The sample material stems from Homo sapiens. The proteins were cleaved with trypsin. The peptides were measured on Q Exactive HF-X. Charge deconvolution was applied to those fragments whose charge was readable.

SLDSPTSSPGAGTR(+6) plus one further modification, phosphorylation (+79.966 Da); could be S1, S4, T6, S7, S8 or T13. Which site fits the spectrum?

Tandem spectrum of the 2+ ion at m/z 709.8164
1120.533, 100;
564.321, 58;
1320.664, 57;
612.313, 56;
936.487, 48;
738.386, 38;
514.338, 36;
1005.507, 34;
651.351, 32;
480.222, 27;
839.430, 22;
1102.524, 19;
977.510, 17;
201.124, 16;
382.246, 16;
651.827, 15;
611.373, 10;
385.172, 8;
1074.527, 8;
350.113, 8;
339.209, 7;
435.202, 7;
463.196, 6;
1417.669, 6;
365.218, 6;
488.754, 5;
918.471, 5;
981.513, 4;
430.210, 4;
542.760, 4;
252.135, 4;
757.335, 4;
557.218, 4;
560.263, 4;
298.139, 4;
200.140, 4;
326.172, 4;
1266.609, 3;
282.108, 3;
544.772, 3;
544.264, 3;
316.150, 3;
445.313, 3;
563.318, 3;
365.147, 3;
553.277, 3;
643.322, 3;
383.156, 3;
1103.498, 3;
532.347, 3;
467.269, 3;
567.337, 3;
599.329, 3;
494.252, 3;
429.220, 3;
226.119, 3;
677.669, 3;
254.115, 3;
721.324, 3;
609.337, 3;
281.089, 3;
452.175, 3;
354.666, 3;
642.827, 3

The modification is on S4: SLDS(ph)PTSSPGAGTR(+6). Evidence: y9 at 839.430 and y10 at 936.487. Fits S4. Does not fit T6. b2 at 201.124, b3 at 316.150 and y11 at 1103.498 can be explained by S4 but not by S1. The fragment evidence, y8 at 738.386, y9 at 839.430 and y10 at 936.487, agrees with S4 but not with S7.

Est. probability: 0.99
Peaks accounted for:
201.124 → b2
226.119 → int PGA
298.139 → b3-H2O
316.150 → b3
339.209 → y3
385.172 → b4-H3PO4
467.269 → y5
564.321 → y6
651.351 → y7
738.386 → y8
757.335 → b8-H3PO4
839.430 → y9
918.471 → y10-H2O
936.487 → y10
1005.507 → y11-H3PO4
1103.498 → y11
1120.533 → y12-H3PO4